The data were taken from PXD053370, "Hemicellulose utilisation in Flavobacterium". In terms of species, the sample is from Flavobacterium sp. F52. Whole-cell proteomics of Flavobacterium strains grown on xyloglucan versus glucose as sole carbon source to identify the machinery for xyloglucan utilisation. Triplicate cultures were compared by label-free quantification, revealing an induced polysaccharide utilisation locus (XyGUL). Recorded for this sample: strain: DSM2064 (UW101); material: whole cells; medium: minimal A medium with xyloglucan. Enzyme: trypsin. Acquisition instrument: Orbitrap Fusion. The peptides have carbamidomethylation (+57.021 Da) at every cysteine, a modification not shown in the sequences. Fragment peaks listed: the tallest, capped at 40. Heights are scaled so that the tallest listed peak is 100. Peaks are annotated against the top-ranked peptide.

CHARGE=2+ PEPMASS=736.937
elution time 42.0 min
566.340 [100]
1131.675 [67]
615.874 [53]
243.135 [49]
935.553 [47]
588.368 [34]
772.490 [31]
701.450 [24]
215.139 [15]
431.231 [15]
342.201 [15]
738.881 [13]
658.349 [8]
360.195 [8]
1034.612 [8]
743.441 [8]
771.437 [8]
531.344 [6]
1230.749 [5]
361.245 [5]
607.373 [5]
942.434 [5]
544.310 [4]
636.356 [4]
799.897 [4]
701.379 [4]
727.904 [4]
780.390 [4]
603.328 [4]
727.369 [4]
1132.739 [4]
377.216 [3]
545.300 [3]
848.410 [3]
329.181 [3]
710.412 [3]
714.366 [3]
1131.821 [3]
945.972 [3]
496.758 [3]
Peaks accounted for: {"361.245": "y(3) +TLK", "531.344": "y(5) +GI", "588.368": "y(6) +G", "701.450": "y(7) +I", "772.490": "y(8) +A", "935.553": "y(9) +Y", "1034.612": "y(10) +V", "1131.675": "y(11) +P", "566.340": "y(11)++", "1230.749": "y(12) +V", "615.874": "y(12)++", "243.135": "b(2) +IE", "342.201": "b(3) +V", "701.379": "b(6) +PVY", "607.373": "y(12)-NH3++", "215.139": "a(2)", "329.181": "internal GGIT", "431.231": "internal PVYA", "544.310": "internal PVYAI"}
Potential peptides:
* IEVPVYAIGGITLK [very strong]
PTMs: none
Formula: C70H117N15O19
Theoretical neutral mass: 1471.8650 Da
Matched intensity: 83%
Bonds covered: 9 of 13
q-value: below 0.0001
Neutral mass: 1471.859 Da
Stretches of unproven order: I1-E2, G10-I11, T12-K14